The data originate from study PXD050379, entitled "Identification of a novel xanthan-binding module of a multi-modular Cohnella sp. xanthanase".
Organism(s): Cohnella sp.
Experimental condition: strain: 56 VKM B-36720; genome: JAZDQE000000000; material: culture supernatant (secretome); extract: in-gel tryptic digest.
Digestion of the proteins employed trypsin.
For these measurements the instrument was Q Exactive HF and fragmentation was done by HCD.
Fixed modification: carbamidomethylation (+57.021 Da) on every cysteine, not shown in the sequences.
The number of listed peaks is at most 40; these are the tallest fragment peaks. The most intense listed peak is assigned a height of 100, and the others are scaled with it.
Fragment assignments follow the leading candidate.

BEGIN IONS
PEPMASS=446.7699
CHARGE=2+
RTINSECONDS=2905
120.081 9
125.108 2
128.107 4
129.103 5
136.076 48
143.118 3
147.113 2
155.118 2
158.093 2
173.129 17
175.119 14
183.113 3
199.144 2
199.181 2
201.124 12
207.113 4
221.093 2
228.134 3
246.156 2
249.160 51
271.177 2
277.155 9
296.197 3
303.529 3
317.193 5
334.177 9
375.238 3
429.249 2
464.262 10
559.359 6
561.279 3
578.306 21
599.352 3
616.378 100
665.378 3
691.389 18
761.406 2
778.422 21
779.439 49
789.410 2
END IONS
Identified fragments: immonium Y (136.08) | y1-NH3 (158.09) | internal SL-CO (173.13) | y1 (175.12) | internal SL-H2O (183.11) | internal SL (201.12) | internal YG (221.09) | a2 (249.16) | y2-NH3 (271.18) | b2 (277.16) | b3 (334.18) | y3 (375.24) | b4-H2O (429.25) | y5 (559.36) | y6-NH3 (599.35) | y6 (616.38) | y7 (779.44)
Candidate sequences:
#1 IYGLASLR (confidence 98%)
Formula: C41H69N11O11
Precursor mass error: +8.3 ppm
Explained intensity: 72%
Bonds covered: 5 of 7
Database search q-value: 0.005
Neutral mass: 891.525 Da
Order not fixed by the main ion series: L4-A5, S6-L7